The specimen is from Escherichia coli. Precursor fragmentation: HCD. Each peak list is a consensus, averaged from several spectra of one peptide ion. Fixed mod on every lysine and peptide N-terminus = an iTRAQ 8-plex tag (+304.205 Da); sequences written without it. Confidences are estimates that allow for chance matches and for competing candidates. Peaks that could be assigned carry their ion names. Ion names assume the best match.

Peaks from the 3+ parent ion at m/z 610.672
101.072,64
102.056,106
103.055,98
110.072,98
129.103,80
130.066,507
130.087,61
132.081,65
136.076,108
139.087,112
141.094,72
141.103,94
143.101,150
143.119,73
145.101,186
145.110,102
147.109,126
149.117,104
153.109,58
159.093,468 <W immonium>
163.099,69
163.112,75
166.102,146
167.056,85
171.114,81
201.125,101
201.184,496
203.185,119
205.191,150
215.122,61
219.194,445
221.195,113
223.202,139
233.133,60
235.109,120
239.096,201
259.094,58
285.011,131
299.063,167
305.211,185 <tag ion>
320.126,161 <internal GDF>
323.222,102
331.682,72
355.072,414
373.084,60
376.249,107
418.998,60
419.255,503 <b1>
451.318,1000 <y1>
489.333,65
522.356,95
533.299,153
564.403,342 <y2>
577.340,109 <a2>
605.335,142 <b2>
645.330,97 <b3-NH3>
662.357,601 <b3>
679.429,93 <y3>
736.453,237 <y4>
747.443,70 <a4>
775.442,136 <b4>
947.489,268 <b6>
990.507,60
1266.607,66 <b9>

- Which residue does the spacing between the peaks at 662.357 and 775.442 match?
  A difference of 113.085 is observed; it matches leucine or isoleucine (L/I), residue mass 113.084.

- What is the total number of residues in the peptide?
  Number of residues: 11.

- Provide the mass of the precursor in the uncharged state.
  Mass (neutral) 1828.994 Da, computed as (m/z − 1.00728) × 3.

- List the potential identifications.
  NWGIGDFGDLK, probability 99%

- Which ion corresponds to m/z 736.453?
  What appears at m/z 736.453 is y4, namely the last 4 residues (GDLK), charge 1+.